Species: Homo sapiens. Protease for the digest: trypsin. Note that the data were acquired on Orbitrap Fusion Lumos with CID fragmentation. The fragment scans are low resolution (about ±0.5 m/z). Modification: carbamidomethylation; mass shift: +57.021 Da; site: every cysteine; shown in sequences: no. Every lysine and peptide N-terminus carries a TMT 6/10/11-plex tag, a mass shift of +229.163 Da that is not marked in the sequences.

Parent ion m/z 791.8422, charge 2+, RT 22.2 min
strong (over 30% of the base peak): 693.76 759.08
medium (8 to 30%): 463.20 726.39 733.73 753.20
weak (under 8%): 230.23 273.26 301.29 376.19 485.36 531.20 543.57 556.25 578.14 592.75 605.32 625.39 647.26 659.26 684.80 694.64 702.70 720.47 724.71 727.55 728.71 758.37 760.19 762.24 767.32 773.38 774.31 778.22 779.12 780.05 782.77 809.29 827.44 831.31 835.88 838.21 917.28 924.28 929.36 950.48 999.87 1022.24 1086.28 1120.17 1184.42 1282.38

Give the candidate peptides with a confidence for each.
APSAS[+79.9663]DS[+79.9663]DSK (prob. 95%)

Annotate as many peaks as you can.
mz,ion
376.19,y1
463.20,y2
578.14,y3
1282.38,y9
301.29,b1
556.25,b4
838.21,b6
647.26,y4-H3PO4
762.24,y5-H3PO4
929.36,y6-H3PO4
1184.42,y9-H3PO4
1022.24,b8-H3PO4
782.77,parent-H2O++

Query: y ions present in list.
y1, y2, y3 and y9.